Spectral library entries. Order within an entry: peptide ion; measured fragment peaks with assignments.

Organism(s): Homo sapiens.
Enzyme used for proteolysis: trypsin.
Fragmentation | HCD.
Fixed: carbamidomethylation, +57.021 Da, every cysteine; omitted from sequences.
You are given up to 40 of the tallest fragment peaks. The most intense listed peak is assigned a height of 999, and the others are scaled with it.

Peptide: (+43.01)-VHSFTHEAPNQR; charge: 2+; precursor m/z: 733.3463
1328.657=221
1186.554=983 [y10]
1100.483=411
1099.524=580 [y9]
978.571=218
952.451=836 [y8]
851.405=722 [y7]
724.841=324 [parent-NH3++]
715.371=206
714.347=553 [y6]
711.840=999
702.847=247
689.422=210
675.810=280
668.328=205
662.309=892 [y11++]
653.305=425 [y11-H2O++]
619.778=342
619.268=579
605.281=197
593.784=392 [y10++]
585.309=874 [y5]
514.273=423 [y4]
386.201=609
367.173=262 [b3]
280.139=423 [b2]
273.116=392
270.182=198
255.109=325
251.151=244
240.135=194
237.134=360
234.145=192
230.080=598
225.099=194 [internal HS]
175.118=370 [y1]
166.061=196
147.113=245
136.076=219
129.102=437
Match confidence: 0.99

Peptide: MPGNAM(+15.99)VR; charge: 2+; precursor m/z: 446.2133
760.377=120 [y7]
696.382=119 [y7-CH4SO]
663.324=220 [y6]
606.303=70 [y5]
599.327=150 [y6-CH4SO]
584.351=35
542.305=52 [y5-CH4SO]
492.261=43 [y4]
425.254=57
380.693=999 [y7++]
380.564=63
380.231=71
372.179=109 [y7-NH3++]
366.223=37
361.027=70
360.672=65
359.029=315
348.694=212 [y7-CH4SO++]
343.669=44
341.018=58
229.101=38 [b2]
201.106=96 [a2]
181.098=48
175.119=98 [y1]
169.098=42
167.056=96
155.082=127 [internal PG]
143.118=76
129.103=98
127.087=60 [internal PG-CO]
112.087=47 [Imm-R-NH3]
110.072=74
104.053=819 [Imm-M]
101.071=39
91.058=123
86.097=135
84.082=105
73.048=47
72.082=191 [Imm-V]
70.066=991 [Imm-P]
Match confidence: 0.99

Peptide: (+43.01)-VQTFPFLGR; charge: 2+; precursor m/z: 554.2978
965.521=68 [y8]
837.459=385 [y7]
760.428=72
736.412=237 [y6]
659.381=63
621.292=59
618.335=100
589.343=999 [y5]
572.336=71
505.254=81
492.291=72 [y4]
474.257=89 [y8-H2O++]
465.252=70
358.213=97 [internal PFL]
354.176=196 [b3-H2O]
311.171=114
295.176=77 [y5++]
277.117=86
271.139=142 [b2]
261.122=85
249.123=73 [internal TF]
245.127=105 [internal FP]
233.128=73
232.140=80 [y2]
228.134=103
217.133=84 [internal FP-CO]
212.102=148
201.123=74
183.149=68
175.119=196 [y1]
173.128=85
171.112=60 [internal LG]
158.092=60 [y1-NH3]
147.112=95
143.117=112 [internal LG-CO]
143.081=73 [b1]
136.075=156
130.086=80
129.102=132
120.081=400 [Imm-F]
Match confidence: 0.99

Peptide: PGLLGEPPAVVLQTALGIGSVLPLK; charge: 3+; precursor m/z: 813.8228
1168.731=125 [y12]
1143.676=270 [b12]
1067.684=169 [y11]
1030.589=799 [b11]
996.640=323 [y10]
931.520=673 [b10]
883.558=654 [y9]
882.426=89
832.450=227 [b9]
826.534=151 [y8]
788.463=134
713.907=211
713.450=396 [y7]
705.426=114
686.893=185
677.886=270
664.363=116 [b7]
656.432=151 [y6]
577.371=101 [internal PPAVVL]
572.342=106
567.312=573 [b6]
539.314=84 [a6]
515.799=154
470.334=296 [y4]
466.267=91
464.285=198 [internal PPAVV]
381.250=125 [b4]
365.218=135 [internal PPAV]
357.248=999 [y3]
325.185=242
268.165=173 [b3]
260.196=97 [y2]
242.149=165 [internal LQ]
212.102=169
211.144=128 [internal LP]
183.149=126 [internal LP-CO]
155.081=82 [b2]
147.112=164 [y1]
129.102=88 [y1-H2O]
120.081=103
Match confidence: 0.99